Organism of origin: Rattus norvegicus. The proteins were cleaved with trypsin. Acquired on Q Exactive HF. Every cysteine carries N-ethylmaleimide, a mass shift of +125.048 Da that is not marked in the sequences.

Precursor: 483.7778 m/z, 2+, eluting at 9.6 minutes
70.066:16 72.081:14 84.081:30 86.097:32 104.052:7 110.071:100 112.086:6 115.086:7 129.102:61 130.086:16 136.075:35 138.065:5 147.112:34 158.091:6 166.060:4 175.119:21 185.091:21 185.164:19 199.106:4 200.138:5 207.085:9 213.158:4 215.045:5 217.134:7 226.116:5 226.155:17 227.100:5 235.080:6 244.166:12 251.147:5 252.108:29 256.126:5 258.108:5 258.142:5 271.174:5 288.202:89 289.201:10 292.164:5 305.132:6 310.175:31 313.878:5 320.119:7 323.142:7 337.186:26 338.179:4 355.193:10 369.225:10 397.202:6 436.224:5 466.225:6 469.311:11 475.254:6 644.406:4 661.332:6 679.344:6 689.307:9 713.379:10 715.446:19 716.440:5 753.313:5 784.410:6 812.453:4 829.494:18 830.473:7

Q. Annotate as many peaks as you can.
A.
84.081 immonium K-NH3
86.097 immonium L/I
110.071 immonium H
112.086 immonium R-NH3
158.091 y1-NH3
175.119 y1
235.080 b2-NH3
252.108 b2
271.174 y2-NH3
288.202 y2
305.132 b3-H2O
323.142 b3
436.224 b4
644.406 y5
661.332 b6-H2O
679.344 b6
715.446 y6
812.453 y7-NH3
829.494 y7

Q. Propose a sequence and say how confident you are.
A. HNALKDLR
Posterior probability: 99%